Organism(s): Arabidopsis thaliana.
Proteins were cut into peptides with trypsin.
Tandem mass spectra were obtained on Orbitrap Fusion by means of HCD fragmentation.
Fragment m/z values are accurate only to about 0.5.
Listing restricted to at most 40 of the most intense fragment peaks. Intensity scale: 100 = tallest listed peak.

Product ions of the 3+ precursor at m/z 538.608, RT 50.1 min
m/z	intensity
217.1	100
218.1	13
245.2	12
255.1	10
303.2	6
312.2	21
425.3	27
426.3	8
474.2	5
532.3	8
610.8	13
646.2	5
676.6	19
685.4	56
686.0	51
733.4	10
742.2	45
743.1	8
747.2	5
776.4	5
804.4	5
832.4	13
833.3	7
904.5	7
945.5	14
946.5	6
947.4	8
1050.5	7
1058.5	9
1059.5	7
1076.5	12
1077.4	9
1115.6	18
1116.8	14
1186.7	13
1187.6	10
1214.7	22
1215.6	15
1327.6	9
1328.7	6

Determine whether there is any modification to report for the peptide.
Negative.

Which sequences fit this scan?
MIYRPDNGEILGVH (prob. 99%)

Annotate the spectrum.
217.1 [a2]; 245.2 [b2]; 255.1 [y2]; 312.2 [y3]; 425.3 [y4]; 426.3 [y4 isotope]; 474.2 [b8++]; 685.4 [y12++]; 742.2 [y13++]; 776.4 [b6]; 947.4 [b8]; 1050.5 [y10]; 1058.5 [b9-H2O]; 1076.5 [b9]; 1077.4 [b9 isotope]

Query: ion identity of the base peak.
The peak at m/z 217.1 is the ion a2, which here means the first 2 residues (MI), charge 1+, minus CO.

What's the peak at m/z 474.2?
m/z 474.2 is due to b8++, that is, the first 8 residues (MIYRPDNG), charge 2+.

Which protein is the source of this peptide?
Dihydrolipoyl dehydrogenase 1, chloroplastic (LPD1, A8MS68), residues 493 to 506 (not unique: other genes encoding it, 6).